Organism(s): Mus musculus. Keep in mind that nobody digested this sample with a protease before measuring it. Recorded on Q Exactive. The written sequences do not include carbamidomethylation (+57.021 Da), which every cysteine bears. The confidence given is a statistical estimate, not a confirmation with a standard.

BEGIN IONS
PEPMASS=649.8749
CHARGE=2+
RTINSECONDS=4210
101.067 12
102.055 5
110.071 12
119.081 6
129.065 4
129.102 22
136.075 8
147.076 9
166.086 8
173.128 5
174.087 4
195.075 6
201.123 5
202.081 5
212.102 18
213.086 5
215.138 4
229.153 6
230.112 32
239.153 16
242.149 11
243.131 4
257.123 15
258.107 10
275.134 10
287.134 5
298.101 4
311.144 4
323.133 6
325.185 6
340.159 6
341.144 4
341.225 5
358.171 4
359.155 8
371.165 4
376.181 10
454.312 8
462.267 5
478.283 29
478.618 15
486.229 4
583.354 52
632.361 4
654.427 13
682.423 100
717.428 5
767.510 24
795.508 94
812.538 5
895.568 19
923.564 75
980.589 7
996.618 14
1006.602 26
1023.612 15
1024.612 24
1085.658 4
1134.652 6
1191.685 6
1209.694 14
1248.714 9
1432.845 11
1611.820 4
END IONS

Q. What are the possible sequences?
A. RAILEVLQTQGA, probability 0.99

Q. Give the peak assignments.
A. y2+ 147.076, y3+ 275.134, y4+ 376.181, b3+ 341.225, b4+ 454.312, b5+ 583.354, b6+ 682.423, b7+ 795.508, b8+ 923.564, b9+ 1024.612, b11+ 1209.694, y2-H2O+ 129.065, y3-H2O+ 257.123, y3-NH3+ 258.107, y4-H2O+ 358.171, y4-NH3+ 359.155, y5-H2O+ 486.229, b9-H2O+ 1006.602, b10-H2O+ 1134.652, b11-H2O+ 1191.685, a6+ 654.427, a7+ 767.510, a8+ 895.568, a9+ 996.618, int. QT-H2O 212.102, int. LE-CO 215.138, int. QT 230.112, int. LQ 242.149, int. LE 243.131, int. TQG 287.134, immonium E 102.055

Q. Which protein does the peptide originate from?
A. Triokinase/FMN cyclase (Tkfc, Q8VC30), residues 567 to 578.

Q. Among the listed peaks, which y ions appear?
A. y2, y3 and y4.